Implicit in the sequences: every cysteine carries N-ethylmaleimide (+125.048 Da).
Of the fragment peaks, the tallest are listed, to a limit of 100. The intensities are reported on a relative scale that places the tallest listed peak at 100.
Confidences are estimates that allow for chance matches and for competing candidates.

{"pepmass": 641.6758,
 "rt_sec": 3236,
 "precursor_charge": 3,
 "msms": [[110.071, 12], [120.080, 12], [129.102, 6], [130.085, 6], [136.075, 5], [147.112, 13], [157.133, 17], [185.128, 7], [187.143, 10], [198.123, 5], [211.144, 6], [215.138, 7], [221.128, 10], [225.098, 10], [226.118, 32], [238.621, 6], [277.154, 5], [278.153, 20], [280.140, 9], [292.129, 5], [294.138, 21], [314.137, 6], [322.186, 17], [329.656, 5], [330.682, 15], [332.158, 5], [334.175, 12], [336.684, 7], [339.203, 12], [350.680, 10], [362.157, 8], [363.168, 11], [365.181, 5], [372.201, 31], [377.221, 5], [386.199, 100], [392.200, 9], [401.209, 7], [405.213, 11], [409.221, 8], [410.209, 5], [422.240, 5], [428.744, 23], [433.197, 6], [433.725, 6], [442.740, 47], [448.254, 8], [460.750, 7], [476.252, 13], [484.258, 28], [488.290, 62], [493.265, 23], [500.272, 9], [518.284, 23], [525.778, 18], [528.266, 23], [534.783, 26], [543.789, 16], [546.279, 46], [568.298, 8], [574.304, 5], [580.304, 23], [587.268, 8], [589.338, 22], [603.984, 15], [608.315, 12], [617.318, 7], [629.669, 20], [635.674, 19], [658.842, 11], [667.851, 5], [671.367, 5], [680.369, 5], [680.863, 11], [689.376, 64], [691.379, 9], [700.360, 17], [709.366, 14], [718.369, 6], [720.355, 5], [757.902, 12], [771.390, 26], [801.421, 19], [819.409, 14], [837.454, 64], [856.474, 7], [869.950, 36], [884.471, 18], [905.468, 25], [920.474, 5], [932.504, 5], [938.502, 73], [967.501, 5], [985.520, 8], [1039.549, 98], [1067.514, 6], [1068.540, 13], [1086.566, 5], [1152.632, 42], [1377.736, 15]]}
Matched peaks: 147.11 (y1 +K), 278.15 (y2 +M), 488.29 (y4 +PL), 589.34 (y5 +T), 837.45 (y7 +FT), 938.50 (y8 +T), 1039.55 (y9 +T), 1152.63 (y10 +I), 1377.74 (y12 +PQ), 689.38 (y12^2+), 757.90 (y13^2+ +H), 801.42 (y14^2+ +S), 869.95 (y15^2+ +H), 580.30 (y15^3+), 905.47 (y16^2+ +A), 603.98 (y16^3+), 185.13 (b2 +LA), 322.19 (b3 +H), 409.22 (b4 +S), 546.28 (b5 +H), 771.39 (b7 +PQ), 386.20 (b7^2+), 884.47 (b8 +I), 442.74 (b8^2+), 985.52 (b9 +T), 493.27 (b9^2+), 1086.57 (b10 +T), 543.79 (b10^2+), 617.32 (b11^2+ +F), 667.85 (b12^2+ +T), 718.37 (b13^2+ +T), 129.10 (y1-H2O), 130.09 (y1-NH3), 460.75 (y8-H2O^2+), 680.37 (y12-H2O^2+), 680.86 (y12-NH3^2+), 528.27 (b5-H2O), 967.50 (b9-H2O), 484.26 (b9-H2O^2+), 534.78 (b10-H2O^2+), 608.32 (b11-H2O^2+), 658.84 (b12-H2O^2+), 709.37 (b13-H2O^2+), 157.13 (a2), 518.28 (a5), 856.47 (a8), 635.67 (p-H2O^3+), 187.14 (int. IT-CO), 198.12 (int. PQ-CO), 211.14 (int. PL), 215.14 (int. IT), 225.10 (int. HS), 226.12 (int. PQ), 339.20 (int. PQI), 362.16 (int. HSH), 433.20 (int. AHSH), 110.07 (imm. H), 120.08 (imm. F)
Putative peptide: LAHSHPQITTFTTPLMK
Certainty: 99%
Lower-ranked matches: none in contention
Matched intensity: 76%
Cleavages seen: 14 of 16

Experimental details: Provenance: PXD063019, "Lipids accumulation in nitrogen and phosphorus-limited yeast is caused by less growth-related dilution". The study's record names Yarrowia lipolytica and Rhodotorula toruloides. The sample: strain: IFO0880; material: cells; method: label-free data-dependent acquisition, Orbitrap Fusion Lumos. Enzymatic digestion was performed using trypsin. Precursor fragmentation: HCD.